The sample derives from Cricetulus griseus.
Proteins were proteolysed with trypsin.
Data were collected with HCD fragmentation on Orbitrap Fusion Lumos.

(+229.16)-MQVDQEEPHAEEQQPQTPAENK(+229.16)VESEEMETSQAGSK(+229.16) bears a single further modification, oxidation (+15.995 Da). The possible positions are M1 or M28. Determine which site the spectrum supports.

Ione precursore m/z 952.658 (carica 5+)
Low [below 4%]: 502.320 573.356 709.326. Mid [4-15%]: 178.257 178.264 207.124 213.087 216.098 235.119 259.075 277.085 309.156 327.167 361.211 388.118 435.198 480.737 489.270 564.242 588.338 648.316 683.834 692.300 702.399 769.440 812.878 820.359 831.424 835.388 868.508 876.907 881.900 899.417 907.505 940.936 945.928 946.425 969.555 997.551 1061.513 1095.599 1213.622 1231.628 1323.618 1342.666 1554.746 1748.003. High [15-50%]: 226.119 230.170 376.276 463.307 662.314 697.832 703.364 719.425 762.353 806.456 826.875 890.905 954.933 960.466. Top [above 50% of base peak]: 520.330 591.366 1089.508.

Modification site M28, peptide (+229.16)-MQVDQEEPHAEEQQPQTPAENK(+229.16)VESEEM(+15.99)ETSQAGSK(+229.16). A fit to b13++ at 890.905, b14++ at 954.933 and b7+ at 1089.508 is obtained with M28 and not with M1.

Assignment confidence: 0.99
Annotation: 207.124: PH-CO internal, 216.098: SQ internal, 226.119: QP internal, 230.170: tag ion, 235.119: PH internal, 259.075: EM(+15.99)-H2O internal, 277.085: EM(+15.99) internal, 309.156: PQT-H2O internal, 327.167: PQT internal, 361.211: b1+, 376.276: y1+, 435.198: EPHA internal, 463.307: y2+, 489.270: b2+, 502.320: y3-H2O+, 520.330: y3+, 564.242: PHAEE internal, 573.356: y4-H2O+, 588.338: b3+, 591.366: y4+, 662.314: b9++, 692.300: PHAEEQ internal, 697.832: b10++, 702.399: y5-NH3+, 703.364: b4+, 719.425: y5+, 762.353: b11++, 769.440: PAENK(+229.16) internal, 806.456: y6+, 826.875: b12++, 831.424: b5+, 868.508: PAENK(+229.16)V internal, 881.900: b13-H2O++, 890.905: b13++, 907.505: y7+, 945.928: b14-H2O++, 946.425: b14-NH3++, 954.933: b14++, 960.466: b6+, 1061.513: a7+, 1089.508: b7+, 1323.618: b9+